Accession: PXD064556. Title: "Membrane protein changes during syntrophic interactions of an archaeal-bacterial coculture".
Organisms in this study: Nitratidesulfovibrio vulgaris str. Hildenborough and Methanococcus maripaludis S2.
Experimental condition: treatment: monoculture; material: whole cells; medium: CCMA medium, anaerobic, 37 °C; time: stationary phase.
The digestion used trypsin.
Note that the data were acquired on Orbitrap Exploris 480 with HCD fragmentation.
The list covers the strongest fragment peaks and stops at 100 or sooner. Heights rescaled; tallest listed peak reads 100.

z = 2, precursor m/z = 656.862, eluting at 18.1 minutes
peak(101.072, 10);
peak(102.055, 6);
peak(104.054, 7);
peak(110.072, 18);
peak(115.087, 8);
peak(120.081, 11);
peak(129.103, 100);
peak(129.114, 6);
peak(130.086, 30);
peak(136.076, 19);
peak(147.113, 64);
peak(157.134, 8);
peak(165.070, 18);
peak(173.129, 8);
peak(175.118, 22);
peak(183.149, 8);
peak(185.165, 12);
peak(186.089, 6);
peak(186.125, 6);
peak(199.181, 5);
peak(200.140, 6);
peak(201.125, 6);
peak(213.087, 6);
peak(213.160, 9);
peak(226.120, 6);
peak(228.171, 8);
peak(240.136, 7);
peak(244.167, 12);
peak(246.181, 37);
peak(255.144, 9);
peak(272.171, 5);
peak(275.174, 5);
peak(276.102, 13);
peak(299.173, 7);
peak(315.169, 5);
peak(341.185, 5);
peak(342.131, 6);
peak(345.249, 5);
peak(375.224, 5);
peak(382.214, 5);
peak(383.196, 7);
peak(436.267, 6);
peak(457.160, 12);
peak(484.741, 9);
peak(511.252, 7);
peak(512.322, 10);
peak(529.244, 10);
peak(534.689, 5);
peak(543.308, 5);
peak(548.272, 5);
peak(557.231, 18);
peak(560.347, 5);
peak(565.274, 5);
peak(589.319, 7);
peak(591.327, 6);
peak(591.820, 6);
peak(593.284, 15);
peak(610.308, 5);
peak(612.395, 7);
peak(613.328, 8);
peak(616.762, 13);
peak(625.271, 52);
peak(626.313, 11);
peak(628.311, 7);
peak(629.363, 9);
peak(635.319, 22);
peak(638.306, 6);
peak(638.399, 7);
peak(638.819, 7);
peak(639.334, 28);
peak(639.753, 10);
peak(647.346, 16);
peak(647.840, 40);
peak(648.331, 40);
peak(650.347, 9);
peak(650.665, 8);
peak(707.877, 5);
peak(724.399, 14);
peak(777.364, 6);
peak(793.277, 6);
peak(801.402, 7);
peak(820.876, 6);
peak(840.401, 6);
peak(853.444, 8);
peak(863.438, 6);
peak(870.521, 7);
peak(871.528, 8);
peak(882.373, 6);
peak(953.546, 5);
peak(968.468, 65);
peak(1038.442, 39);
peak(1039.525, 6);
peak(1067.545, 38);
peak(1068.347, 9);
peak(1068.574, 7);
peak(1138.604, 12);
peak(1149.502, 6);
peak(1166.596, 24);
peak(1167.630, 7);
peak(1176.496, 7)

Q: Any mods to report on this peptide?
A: No, none to report.

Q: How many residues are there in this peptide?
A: Residue count: 11.

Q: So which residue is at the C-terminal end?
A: Residue: lysine (K).

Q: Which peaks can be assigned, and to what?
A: 147.11 = y(1) +K; 246.18 = y(2) +V; 345.25 = y(3) +V; 589.32 = y(5) +ED; 801.40 = y(7) +PD; 512.32 = b(4); 724.40 = b(6) +PD; 853.44 = b(7) +E; 968.47 = b(8) +D; 484.74 = b(8)(2+); 1067.55 = b(9) +V; 1166.60 = b(10) +V; 129.10 = y(1)-18; 130.09 = y(1)-17; 228.17 = y(2)-18; 382.21 = b(3)-17; 1138.60 = a(10); 342.13 = internal-PDE; 457.16 = internal-PDED; 102.06 = E immonium; 129.11 = R immonium

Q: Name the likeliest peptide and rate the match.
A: LREIPDEDVVK
Confidence: confident
Alternative assignments: none in contention

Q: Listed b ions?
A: b4, b6, b7, b8, b9 and b10.